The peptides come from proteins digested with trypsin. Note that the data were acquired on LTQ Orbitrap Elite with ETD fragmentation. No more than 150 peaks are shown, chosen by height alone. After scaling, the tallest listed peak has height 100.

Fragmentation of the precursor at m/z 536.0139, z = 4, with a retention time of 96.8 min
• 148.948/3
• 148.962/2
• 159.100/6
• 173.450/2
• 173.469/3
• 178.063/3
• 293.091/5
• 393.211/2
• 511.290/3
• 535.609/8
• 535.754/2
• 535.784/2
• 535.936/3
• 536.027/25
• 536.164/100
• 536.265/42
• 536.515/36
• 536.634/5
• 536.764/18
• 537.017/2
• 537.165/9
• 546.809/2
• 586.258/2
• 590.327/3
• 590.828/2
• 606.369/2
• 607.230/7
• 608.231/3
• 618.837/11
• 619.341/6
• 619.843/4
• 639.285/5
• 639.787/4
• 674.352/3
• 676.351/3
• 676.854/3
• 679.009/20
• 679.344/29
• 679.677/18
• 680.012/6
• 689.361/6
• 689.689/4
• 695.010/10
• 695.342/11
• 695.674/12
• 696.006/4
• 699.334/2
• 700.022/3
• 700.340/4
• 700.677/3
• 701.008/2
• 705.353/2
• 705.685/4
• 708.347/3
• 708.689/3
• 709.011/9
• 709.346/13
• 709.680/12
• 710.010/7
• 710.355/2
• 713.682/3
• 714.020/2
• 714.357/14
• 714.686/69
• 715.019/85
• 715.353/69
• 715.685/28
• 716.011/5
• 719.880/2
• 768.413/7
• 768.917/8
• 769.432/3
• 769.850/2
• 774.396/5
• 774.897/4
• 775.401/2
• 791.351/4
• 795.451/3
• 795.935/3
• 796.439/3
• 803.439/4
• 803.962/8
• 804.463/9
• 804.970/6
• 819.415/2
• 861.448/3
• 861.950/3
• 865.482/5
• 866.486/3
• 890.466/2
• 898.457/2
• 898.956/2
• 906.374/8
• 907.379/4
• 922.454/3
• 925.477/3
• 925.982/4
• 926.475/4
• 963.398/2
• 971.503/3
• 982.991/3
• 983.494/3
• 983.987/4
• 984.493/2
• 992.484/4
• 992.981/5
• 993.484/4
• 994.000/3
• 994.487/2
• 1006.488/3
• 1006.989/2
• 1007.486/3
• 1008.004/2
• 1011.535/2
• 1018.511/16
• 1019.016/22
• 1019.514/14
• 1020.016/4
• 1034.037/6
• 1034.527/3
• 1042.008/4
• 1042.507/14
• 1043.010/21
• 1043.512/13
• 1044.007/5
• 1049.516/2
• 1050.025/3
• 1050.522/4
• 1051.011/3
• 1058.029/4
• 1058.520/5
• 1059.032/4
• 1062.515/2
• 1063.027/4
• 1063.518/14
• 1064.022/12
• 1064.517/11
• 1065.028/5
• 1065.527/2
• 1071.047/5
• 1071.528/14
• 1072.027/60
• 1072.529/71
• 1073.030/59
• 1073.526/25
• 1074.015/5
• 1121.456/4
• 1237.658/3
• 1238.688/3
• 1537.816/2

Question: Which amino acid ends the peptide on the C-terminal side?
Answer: Arginine (R).

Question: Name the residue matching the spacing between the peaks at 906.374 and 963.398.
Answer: Observed 57.024, residue mass 57.021, matched to glycine (G).

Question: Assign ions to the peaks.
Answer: 159.100 [z(1)+], 178.063 [c(1)+], 293.091 [c(2)+], 393.211 [z(3)+], 511.290 [z(8)++], 546.809 [z(9)++], 590.327 [z(10)++], 590.828 [z(10)++ isotope], 606.369 [z(5)+H+], 607.230 [c(5)+], 608.231 [c(5)+ isotope], 618.837 [z(11)++], 619.341 [z(11)++ isotope], 619.843 [z(11)++ 2nd isotope], 639.285 [c(12)++], 639.787 [c(12)++ isotope], 676.351 [z(12)++], 676.854 [z(12)++ isotope], 768.413 [z(14)++], 768.917 [z(14)++ isotope], 791.351 [c(7)+], 861.448 [z(15)++], 861.950 [z(15)++ isotope], 865.482 [z(7)+], 866.486 [z(7)+H+], 906.374 [c(8)+], 907.379 [c(8)+ isotope], 925.477 [z(17)++], 925.982 [z(17)++ isotope], 963.398 [c(9)+], 982.991 [z(18)++], 983.494 [z(18)++ isotope], 983.987 [z(18)++ 2nd isotope], 984.493 [z(18)++ 3rd isotope], 992.484 [c(18)++], 992.981 [c(18)++ isotope], 993.484 [c(18)++ 2nd isotope], 1121.456 [c(11)+]

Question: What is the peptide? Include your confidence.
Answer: C[Carbamidomethyl]DAGWLADGSARYPIVHPR
ID confidence: 0.99
Also possible: nothing close

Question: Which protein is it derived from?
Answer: Hyaluronan and proteoglycan link protein 3 (Hapln3, Q80WM5), residues 311 to 329.

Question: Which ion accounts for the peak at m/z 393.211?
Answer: m/z 393.211: z(3)+, the last 3 residues (HPR), charge 1+.